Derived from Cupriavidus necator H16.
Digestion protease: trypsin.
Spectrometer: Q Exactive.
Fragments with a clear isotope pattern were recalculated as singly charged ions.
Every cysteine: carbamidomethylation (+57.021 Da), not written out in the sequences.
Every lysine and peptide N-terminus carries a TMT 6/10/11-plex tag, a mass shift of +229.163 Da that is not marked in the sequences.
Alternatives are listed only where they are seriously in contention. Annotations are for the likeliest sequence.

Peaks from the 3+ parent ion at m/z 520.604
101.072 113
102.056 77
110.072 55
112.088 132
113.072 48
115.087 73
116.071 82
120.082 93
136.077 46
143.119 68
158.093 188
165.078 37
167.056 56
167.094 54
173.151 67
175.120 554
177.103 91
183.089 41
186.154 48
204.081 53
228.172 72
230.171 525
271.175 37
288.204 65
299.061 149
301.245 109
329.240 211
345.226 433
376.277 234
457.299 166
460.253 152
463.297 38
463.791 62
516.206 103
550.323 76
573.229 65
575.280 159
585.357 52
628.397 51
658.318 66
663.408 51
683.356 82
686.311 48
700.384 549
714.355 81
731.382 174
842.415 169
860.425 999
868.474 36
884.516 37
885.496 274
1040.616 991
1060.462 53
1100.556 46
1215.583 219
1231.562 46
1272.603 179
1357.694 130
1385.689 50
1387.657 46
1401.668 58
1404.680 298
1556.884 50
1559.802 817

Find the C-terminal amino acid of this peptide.
Arginine, i.e. R.

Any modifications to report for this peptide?
No, nothing to report.

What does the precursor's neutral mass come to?
Taking the proton mass 1.00728 off the m/z and then multiplying by 3 gives 1558.790 Da.

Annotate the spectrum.
y1 +R	175.120
y2 +L	288.204
y3 +G	345.226
y4 +D	460.253
y5 +D	575.280
y6 +R	731.382
y7 +E	860.425
y10 +QQD	1231.562
b1 +V	329.240
b2 +Q	457.299
b3 +Q	585.357
b4 +D	700.384
b7 +ERD	1100.556
b8 +D	1215.583
b9 +G	1272.603
b10 +L	1385.689
y1-NH3	158.093
y2-NH3	271.175
y6-NH3	714.355
y7-H2O	842.415
b4-NH3	683.356
a1	301.245
a10	1357.694
precursor	1559.802
internal DERD	516.206
imm(Q)	101.072
imm(E)	102.056
imm(R-NH3)	112.088
intact tag	230.171

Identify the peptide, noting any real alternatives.
VQQDERDDGLR
Certainty: 0.99

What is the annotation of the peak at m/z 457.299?
Assignment for m/z 457.299: b2, i.e. the first 2 residues (VQ), charge 1+.

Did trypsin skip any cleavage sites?
The enzyme failed to cut after R6, giving a count of 1.

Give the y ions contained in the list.
y1, y2, y3, y4, y5, y6, y7 and y10.

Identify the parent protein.
Small ribosomal subunit protein uS5 (rpsE, Q0K636), residues 8 to 18.